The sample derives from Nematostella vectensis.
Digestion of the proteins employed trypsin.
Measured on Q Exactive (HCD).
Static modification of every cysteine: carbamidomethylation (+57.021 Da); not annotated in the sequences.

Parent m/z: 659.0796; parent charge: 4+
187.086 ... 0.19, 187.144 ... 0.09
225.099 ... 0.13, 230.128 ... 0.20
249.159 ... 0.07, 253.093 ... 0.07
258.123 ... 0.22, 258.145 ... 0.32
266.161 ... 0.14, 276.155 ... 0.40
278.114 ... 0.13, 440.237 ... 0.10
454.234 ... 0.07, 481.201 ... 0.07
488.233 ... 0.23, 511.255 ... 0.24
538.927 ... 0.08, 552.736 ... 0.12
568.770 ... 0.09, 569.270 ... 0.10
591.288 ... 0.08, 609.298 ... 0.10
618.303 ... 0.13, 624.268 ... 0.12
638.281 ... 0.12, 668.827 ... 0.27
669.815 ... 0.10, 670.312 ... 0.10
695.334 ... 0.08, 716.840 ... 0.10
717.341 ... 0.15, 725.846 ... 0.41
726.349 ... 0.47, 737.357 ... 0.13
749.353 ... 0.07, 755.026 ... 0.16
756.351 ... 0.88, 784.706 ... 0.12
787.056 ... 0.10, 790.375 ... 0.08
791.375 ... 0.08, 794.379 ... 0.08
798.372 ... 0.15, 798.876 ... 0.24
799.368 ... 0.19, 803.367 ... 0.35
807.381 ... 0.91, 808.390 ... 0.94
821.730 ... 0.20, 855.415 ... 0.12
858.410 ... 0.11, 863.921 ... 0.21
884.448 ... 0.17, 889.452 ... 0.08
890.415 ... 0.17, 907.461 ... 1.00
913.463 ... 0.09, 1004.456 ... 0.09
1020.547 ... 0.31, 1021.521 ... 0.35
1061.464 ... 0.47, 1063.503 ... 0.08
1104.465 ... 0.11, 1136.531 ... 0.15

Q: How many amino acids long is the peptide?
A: The peptide has 24 residues.

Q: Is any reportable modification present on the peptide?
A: No, none.

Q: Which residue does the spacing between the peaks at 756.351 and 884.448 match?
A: The two peaks differ by 128.097; this matches lysine (K), residue mass 128.095.

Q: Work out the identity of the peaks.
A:
276.16,y2
488.23,y4
756.35,y7
884.45,y8
511.26,y9(2+)
1136.53,y10
568.77,y10(2+)
618.30,y11(2+)
668.83,y12(2+)
725.85,y13(2+)
807.38,y14(2+)
863.92,y15(2+)
913.46,y16(2+)
1063.50,y19(2+)
755.03,y20(3+)
821.73,y22(3+)
808.39,b8
907.46,b9
454.23,b9(2+)
1020.55,b10
258.15,y2-18
187.09,y3-18(2+)
716.84,y13-18(2+)
717.34,y13-17(2+)
798.37,y14-18(2+)
855.42,y15-17(2+)
790.38,b8-18
791.38,b8-17
889.45,b9-18
225.10,int(SH)
253.09,int(DH)
266.16,int(HK)
278.11,int(YN)
481.20,int(PGNPD)
569.27,y10(2+)+i
726.35,y13(2+)+i
798.88,y14-18(2+)+i

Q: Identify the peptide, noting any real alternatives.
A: GILSHNGEVIYNTVDHKPGNPDEK - 0.99

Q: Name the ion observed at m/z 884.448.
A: The signal at m/z 884.448 is annotated y8: the last 8 residues (KPGNPDEK), charge 1+.

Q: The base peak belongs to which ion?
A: Assignment for m/z 907.461: b9, i.e. the first 9 residues (GILSHNGEV), charge 1+.

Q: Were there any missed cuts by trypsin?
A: None present.